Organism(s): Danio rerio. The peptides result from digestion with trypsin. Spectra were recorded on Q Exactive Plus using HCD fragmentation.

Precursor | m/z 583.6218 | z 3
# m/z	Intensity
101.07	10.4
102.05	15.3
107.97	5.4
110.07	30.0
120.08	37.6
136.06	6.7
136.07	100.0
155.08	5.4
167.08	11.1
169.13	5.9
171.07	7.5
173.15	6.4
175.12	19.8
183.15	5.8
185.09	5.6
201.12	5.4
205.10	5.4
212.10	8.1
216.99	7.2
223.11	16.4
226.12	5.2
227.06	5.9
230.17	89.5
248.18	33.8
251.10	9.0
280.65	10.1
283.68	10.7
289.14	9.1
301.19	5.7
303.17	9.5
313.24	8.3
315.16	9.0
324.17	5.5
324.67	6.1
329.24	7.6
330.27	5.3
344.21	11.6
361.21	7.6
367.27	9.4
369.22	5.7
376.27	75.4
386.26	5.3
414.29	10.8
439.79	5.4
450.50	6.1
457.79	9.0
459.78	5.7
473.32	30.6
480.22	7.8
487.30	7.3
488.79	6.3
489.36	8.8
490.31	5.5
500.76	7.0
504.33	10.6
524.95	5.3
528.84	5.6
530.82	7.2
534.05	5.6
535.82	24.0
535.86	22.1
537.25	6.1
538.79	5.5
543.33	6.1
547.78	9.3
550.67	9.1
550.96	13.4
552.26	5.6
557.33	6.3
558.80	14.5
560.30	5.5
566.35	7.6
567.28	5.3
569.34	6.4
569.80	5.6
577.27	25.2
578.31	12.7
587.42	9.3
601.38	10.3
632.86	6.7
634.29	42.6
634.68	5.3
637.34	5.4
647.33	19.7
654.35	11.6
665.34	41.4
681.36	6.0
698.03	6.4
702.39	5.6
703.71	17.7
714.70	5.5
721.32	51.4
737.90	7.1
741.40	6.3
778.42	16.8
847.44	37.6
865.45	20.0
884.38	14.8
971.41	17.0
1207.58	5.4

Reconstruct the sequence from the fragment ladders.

Since the precursor at m/z 583.6218 has charge 3+, its neutral mass is 1747.844 Da.

The y ladder begins at 19.018 (water plus a proton) and is read from the C-terminus:
y1 175.12: +156.10 = R
y 480.22: +305.10 = an unresolved gap
y 577.27: +97.05 = P
y 634.29: +57.02 = G
y 721.32: +87.03 = S
y 884.38: +163.06 = Y
y 971.41: +87.03 = S
Spacing between the final y ion and MH+: 777.44 = an unresolved gap

b series (read from the N-terminus; start 1.007, a proton):
b1 344.21: +343.20 = N with the terminal +229.16
b3 578.31: +234.10 = a gap (could be A + Y, or F + S, or H + P, in either order)
b4 665.34: +87.03 = S
b5 778.42: +113.08 = L/I
b6 865.45: +87.03 = S

Partial sequence: (+229.16)-N<234.10>SLSYSGP<305.10>R. Each L may be isoleucine.

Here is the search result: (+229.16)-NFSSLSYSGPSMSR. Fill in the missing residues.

- FS: calculated 234.100, observed 234.10
- SMS: calculated 305.105, observed 305.10
The whole peptide comes to 1747.840 Da, against 1747.844 measured.

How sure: 99%
Fragment annotation: 120.08 -> F immonium | 136.07 -> Y immonium | 175.12 -> y1 | 230.17 -> intact tag | 289.14 -> y5++ | 344.21 -> b1 | 480.22 -> y4 | 560.30 -> b3-H2O | 577.27 -> y5 | 578.31 -> b3 | 634.29 -> y6 | 637.34 -> a4 | 647.33 -> b4-H2O | 665.34 -> b4 | 721.32 -> y7 | 778.42 -> b5 | 847.44 -> b6-H2O | 865.45 -> b6 | 884.38 -> y8 | 971.41 -> y9